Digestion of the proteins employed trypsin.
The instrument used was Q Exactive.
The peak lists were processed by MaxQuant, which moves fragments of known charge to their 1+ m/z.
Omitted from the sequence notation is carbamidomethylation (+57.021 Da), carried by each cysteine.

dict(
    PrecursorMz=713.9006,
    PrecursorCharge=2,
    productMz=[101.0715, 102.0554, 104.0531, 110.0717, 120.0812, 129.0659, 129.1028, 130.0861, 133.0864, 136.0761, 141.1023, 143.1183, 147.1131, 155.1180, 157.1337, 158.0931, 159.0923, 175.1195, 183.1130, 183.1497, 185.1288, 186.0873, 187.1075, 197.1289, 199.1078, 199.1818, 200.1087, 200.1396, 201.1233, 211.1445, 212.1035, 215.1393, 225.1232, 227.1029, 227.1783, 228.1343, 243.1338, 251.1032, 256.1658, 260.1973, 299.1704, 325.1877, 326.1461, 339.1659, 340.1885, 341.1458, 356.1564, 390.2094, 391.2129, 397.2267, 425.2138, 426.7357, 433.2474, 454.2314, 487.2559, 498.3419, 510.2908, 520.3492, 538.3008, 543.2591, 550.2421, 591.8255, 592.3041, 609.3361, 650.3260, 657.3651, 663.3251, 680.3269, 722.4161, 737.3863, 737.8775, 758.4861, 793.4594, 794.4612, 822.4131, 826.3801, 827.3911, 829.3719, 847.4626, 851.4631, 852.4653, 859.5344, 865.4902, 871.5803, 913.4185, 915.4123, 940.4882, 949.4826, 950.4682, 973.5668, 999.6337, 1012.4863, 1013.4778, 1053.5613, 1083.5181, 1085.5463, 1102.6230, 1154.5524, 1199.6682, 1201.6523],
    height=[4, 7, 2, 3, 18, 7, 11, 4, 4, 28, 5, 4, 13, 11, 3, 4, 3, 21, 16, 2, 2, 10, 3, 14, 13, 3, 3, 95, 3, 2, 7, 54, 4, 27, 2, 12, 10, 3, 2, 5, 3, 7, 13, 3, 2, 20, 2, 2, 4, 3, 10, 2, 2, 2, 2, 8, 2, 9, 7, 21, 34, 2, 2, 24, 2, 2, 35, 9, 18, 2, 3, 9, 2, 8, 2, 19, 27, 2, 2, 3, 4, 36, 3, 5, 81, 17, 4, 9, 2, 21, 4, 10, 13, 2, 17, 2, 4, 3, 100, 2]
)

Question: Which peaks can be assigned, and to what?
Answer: 147.1131 is y1 +K, 260.1973 is y2 +L, 520.3492 is y4 +FL, 859.5344 is y7 +PLE, 973.5668 is y8 +N, 1102.6230 is y9 +E, 1199.6682 is y10 +P, 228.1343 is b2 +NL, 325.1877 is b3 +P, 454.2314 is b4 +E, 129.1028 is y1-H2O, 130.0861 is y1-NH3, 591.8255 is y10-NH3 2+, 200.1396 is a2, 340.1885 is internal LPE, 341.1458 is internal PEN, 487.2559 is internal PLEF, 680.3269 is internal PENPLE, 102.0554 is immonium E, 120.0812 is immonium F

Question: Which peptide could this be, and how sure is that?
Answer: NLPENPLEFLLK
How sure: almost certain
Other candidates: n/a

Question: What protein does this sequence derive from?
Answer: Adenylate kinase, putative (Tb05.6E7.1020, Q57U69), residues 33 to 44.

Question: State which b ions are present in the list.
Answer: b2, b3 and b4.

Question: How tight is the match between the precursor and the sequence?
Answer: The deviation from the calculated m/z of 713.9007 is -0.1 ppm.

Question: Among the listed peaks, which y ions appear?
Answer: y1, y2, y4, y7, y8, y9 and y10.